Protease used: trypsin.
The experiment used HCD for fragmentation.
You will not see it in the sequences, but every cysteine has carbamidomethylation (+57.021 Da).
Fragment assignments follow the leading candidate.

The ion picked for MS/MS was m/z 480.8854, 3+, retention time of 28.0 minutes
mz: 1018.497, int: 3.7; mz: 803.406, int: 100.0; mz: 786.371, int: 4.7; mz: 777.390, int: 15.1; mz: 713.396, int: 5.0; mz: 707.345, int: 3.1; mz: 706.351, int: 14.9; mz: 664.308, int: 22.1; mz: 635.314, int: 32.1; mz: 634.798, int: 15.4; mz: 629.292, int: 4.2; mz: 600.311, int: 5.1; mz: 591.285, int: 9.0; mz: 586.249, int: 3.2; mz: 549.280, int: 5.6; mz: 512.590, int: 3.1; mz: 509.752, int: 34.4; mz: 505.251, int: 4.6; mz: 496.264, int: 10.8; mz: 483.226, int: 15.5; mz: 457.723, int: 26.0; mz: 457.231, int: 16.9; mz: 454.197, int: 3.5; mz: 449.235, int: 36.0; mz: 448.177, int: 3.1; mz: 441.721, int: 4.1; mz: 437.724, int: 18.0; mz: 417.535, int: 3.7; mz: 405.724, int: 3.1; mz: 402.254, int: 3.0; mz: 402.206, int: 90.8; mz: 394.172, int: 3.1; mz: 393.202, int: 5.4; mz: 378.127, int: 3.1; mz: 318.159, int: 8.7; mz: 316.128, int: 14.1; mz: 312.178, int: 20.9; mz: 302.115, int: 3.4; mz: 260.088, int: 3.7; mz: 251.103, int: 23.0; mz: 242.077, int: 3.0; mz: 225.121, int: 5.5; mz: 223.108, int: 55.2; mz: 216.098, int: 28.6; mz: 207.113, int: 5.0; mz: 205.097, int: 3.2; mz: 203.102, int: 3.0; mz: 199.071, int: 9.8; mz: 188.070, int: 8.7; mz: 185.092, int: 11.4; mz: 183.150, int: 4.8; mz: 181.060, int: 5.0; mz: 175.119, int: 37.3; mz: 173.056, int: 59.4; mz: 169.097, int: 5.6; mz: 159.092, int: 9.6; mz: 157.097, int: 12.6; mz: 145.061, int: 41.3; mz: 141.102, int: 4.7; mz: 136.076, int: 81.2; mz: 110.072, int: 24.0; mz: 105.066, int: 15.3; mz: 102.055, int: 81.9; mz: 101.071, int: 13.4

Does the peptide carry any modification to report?
Yes, report carbamylation on the N-terminus.

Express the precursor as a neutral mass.
1439.634 Da, found by subtracting 1.00728 from the m/z and multiplying the difference by 3.

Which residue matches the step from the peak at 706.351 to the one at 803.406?
Gap: 97.055 | Match: proline (P) | Residue mass: 97.053

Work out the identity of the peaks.
175.119 y1, 312.178 y2, 449.235 y3, 225.121 y3²⁺, 635.314 y4, 318.159 y4²⁺, 706.351 y5, 803.406 y6, 402.206 y6²⁺, 1018.497 y8, 509.752 y8²⁺, 591.285 y9²⁺, 634.798 y10²⁺, 173.056 b1, 260.088 b2, 786.371 y6-NH3, 457.723 y7-NH3²⁺, 242.077 b2-H2O, 145.061 a1, 141.102 internal PA-CO, 169.097 internal PA, 216.098 internal SQ, 223.108 internal SY-CO, 251.103 internal SY, 629.292 internal PAWHH, 101.071 imm(Q), 102.055 imm(E), 110.072 imm(H), 136.076 imm(Y), 159.092 imm(W)

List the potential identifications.
  [Carbamyl]-ESYSQPAWHHR | 0.99

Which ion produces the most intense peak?
The ion observed at m/z 803.406 is y6. It represents the last 6 residues (PAWHHR), charge 1+.

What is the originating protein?
Zinc finger protein 106 (ZNF106, Q9H2Y7), residues 115 to 125.